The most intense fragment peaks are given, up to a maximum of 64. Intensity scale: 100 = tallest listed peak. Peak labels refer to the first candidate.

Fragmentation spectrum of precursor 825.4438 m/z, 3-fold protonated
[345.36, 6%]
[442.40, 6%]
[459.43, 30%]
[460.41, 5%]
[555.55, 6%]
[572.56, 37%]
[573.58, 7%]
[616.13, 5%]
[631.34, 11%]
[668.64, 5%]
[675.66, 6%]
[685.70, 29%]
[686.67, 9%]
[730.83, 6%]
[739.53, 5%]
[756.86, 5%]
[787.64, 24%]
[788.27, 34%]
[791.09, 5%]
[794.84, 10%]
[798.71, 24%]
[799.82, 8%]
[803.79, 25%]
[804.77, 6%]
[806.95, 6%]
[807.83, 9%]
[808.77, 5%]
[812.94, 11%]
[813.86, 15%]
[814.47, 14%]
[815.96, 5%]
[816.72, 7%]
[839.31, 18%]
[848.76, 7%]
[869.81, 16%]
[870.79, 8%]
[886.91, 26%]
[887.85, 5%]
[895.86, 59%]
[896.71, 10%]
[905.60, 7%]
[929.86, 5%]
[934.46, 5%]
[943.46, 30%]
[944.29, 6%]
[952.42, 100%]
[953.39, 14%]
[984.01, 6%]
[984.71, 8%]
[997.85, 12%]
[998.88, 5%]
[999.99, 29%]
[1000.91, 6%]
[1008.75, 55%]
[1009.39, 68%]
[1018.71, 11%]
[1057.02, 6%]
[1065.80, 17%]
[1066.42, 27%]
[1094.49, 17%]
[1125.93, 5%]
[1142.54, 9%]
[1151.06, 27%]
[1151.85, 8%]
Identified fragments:
y3: 345.36
y4-17: 442.40
y4: 459.43
y4 isotope: 460.41
y5-17: 555.55
y5: 572.56
y5 isotope: 573.58
y6-17: 668.64
b13^2: 675.66
y6: 685.70
y6 isotope: 686.67
b14^2: 739.53
y7: 798.71
y7 isotope: 799.82
b15^2: 803.79
b16^2: 839.31
y8: 869.81
b17^2: 895.86
b9: 905.60
b18-18^2: 943.46
b18^2: 952.42
y9: 997.85
y9 isotope: 998.88
b19^2: 1008.75
b10: 1018.71
b20^2: 1065.80
b21^2: 1094.49
y10: 1125.93
b22^2: 1151.06
Suggested sequence: HAGGPWELGLTETQQALLLNGLR
Conf.: very high, 99%
Mods: none | Precursor error: +0.7 ppm | Intensity explained: 58% | Cleavages seen: 12 of 22 | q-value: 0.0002 | Precursor neutral mass: 2473.310 Da | Order not fixed by the main ion series: H1-G9, T11-T13

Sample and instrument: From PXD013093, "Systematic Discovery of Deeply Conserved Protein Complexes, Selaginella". The sample material stems from Selaginella moellendorffii. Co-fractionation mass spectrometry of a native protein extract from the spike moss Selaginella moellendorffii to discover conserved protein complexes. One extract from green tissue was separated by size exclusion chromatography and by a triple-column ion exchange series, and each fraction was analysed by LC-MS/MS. Experimental condition: run type: fraction series; material: green tissue; extract: native protein extract, size exclusion chromatography; fraction: SEC fraction 23. Peptides were generated by digestion with trypsin. These spectra were measured on Orbitrap Fusion Lumos. Fragments were measured at unit resolution, so match them within 0.5 m/z.